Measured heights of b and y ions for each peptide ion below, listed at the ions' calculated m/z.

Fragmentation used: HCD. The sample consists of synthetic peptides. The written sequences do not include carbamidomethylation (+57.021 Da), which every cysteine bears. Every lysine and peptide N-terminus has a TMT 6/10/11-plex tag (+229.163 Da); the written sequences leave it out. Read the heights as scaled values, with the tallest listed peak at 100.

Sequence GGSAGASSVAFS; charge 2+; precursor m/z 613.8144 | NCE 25
{253.118, 54} [y2]
{324.155, 7} [y3]
{502.282, 5} [b4]
{559.304, 15} [b5]
{630.341, 24} [b6]
{717.373, 15} [b7]
{804.405, 49} [b8]
{903.473, 51} [b9]
{974.510, 100} [b10]

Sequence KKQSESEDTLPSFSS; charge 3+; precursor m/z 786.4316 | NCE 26
{193.082, 7} [y2]
{340.150, 4} [y3]
{524.235, 29} [y5]
{637.319, 1} [y6]
{644.913, 2} [b5(2+)]
{752.951, 2} [b7(2+)]
{810.464, 19} [b8(2+)]
{860.988, 39} [b9(2+)]
{917.530, 100} [b10(2+)]
{1009.572, 13} [b12(2+)]
{1083.106, 4} [b13(2+)]

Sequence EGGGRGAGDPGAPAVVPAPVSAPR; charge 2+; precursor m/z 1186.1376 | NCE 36
{175.119, 1} [y1]
{272.172, 3} [y2]
{343.209, 1} [y3]
{359.213, 2} [b1]
{430.241, 1} [y4]
{626.362, 2} [y6]
{686.378, 3} [b5]
{690.347, 2} [b14(2+)]
{739.881, 3} [b15(2+)]
{789.415, 5} [b16(2+)]
{794.452, 6} [y8]
{871.458, 1} [b8]
{873.460, 2} [b18(2+)]
{893.520, 2} [y9]
{986.485, 100} [b9]
{1007.035, 6} [y23(2+)]
{1160.679, 4} [y12]
{1231.716, 1} [y13]
{1385.790, 95} [y15]
{1577.823, 2} [b16]

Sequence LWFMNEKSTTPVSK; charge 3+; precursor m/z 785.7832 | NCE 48
{343.254, 100} [b1]
{376.276, 29} [y1]
{463.308, 36} [y2]
{529.334, 38} [b2]
{562.376, 7} [y3]
{659.429, 26} [y4]
{676.402, 20} [b3]
{704.397, 2} [b7(2+)]
{747.913, 1} [b8(2+)]
{760.477, 3} [y5]
{807.443, 8} [b4]
{861.524, 1} [y6]
{921.485, 6} [b5]
{948.556, 2} [y7]
{1050.528, 3} [b6]

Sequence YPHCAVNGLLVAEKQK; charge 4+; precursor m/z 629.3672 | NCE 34
{314.176, 25} [b3(2+)]
{376.276, 14} [y1]
{393.234, 18} [b1]
{394.192, 88} [b4(2+)]
{429.710, 100} [b5(2+)]
{431.300, 13} [y3(2+)]
{479.244, 31} [b6(2+)]
{490.286, 9} [b2]
{495.821, 12} [y4(2+)]
{504.334, 11} [y2]
{531.340, 44} [y5(2+)]
{536.266, 21} [b7(2+)]
{564.777, 48} [b8(2+)]
{580.874, 62} [y6(2+)]
{621.319, 18} [b9(2+)]
{627.345, 34} [b3]
{637.416, 75} [y7(2+)]
{677.861, 6} [b10(2+)]
{693.958, 17} [y8(2+)]
{708.078, 2} [y15(3+)]
{722.469, 46} [y9(2+)]
{779.490, 71} [y10(2+)]
{829.024, 25} [y11(2+)]
{858.413, 3} [b5]
{861.592, 1} [y3]
{864.543, 13} [y12(2+)]
{944.558, 3} [y13(2+)]
{957.481, 1} [b6]
{990.635, 2} [y4]
{1061.672, 5} [y5]
{1160.740, 3} [y6]
{1273.824, 1} [y7]

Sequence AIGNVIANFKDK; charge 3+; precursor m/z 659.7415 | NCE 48
{301.207, 100} [b1]
{376.276, 69} [y1]
{414.291, 29} [b2]
{424.784, 2} [y3(2+)]
{471.313, 29} [b3]
{491.303, 20} [y2]
{498.318, 3} [y4(2+)]
{555.340, 2} [y5(2+)]
{585.356, 90} [b4]
{590.858, 3} [y6(2+)]
{647.400, 1} [y7(2+)]
{684.424, 37} [b5]
{797.508, 11} [b6]
{848.561, 5} [y3]
{868.545, 7} [b7]
{982.588, 4} [b8]
{995.629, 3} [y4]
{1109.672, 1} [y5]
{1129.657, 1} [b9]
{1180.709, 3} [y6]
{1293.793, 1} [y7]

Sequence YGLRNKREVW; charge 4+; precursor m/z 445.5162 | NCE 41
{205.097, 43} [y1]
{304.166, 6} [y2]
{360.224, 21} [b4(2+)]
{393.234, 42} [b1]
{397.585, 23} [b6(3+)]
{417.245, 13} [b5(2+)]
{443.937, 47} [y8(3+)]
{449.619, 9} [b7(3+)]
{450.255, 100} [b2]
{462.944, 11} [y9(3+)]
{473.787, 8} [y5(2+)]
{492.633, 4} [b8(3+)]
{525.656, 9} [b9(3+)]
{530.809, 17} [y6(2+)]
{563.339, 17} [b3]
{589.309, 4} [y4]
{595.874, 4} [b6(2+)]
{665.401, 2} [y8(2+)]
{693.912, 2} [y9(2+)]
{719.440, 4} [b4]

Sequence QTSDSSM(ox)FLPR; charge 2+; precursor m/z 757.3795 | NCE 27
{175.119, 13} [y1]
{272.172, 37} [y2]
{358.229, 61} [b1]
{385.256, 9} [y3]
{459.276, 19} [b2]
{532.324, 4} [y4]
{546.308, 7} [b3]
{661.335, 100} [b4]
{748.367, 85} [b5]
{835.399, 8} [b6]
{853.424, 43} [y7]
{982.435, 12} [b7]
{1055.483, 9} [y9]
{1129.503, 9} [b8]
{1156.530, 15} [y10]
{1242.587, 13} [b9]

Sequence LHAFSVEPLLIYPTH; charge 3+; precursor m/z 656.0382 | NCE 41
{156.077, 100} [y1]
{240.660, 73} [b2(2+)]
{257.124, 30} [y2]
{276.179, 53} [b3(2+)]
{343.254, 36} [b1]
{349.713, 27} [b4(2+)]
{354.177, 95} [y3]
{393.229, 52} [b5(2+)]
{442.763, 4} [b6(2+)]
{480.313, 86} [b2]
{507.285, 10} [b7(2+)]
{517.241, 35} [y4]
{551.350, 69} [b3]
{555.811, 9} [b8(2+)]
{630.325, 5} [y5]
{698.419, 25} [b4]
{743.409, 6} [y6]
{785.451, 22} [b5]
{884.519, 5} [b6]
{953.545, 2} [y8]
{1013.562, 10} [b7]

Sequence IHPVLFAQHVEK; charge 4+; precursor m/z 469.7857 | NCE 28
{240.660, 10} [b2(2+)]
{289.187, 9} [b3(2+)]
{302.697, 3} [y3(2+)]
{338.721, 33} [b4(2+)]
{343.254, 23} [b1]
{371.226, 21} [y4(2+)]
{376.276, 14} [y1]
{395.263, 20} [b5(2+)]
{424.919, 27} [b9(3+)]
{435.256, 3} [y5(2+)]
{457.941, 8} [b10(3+)]
{466.277, 74} [y10(3+)]
{468.797, 14} [b6(2+)]
{470.774, 17} [y6(2+)]
{480.313, 100} [b2]
{500.956, 2} [b11(3+)]
{504.316, 16} [b7(2+)]
{505.318, 61} [y2]
{544.309, 36} [y7(2+)]
{568.345, 19} [b8(2+)]
{600.851, 83} [y8(2+)]
{604.387, 26} [y3]
{636.874, 3} [b9(2+)]
{650.385, 14} [y9(2+)]
{676.434, 2} [b4]
{698.911, 6} [y10(2+)]
{741.446, 6} [y4]
{789.518, 1} [b5]
{1007.624, 1} [b7]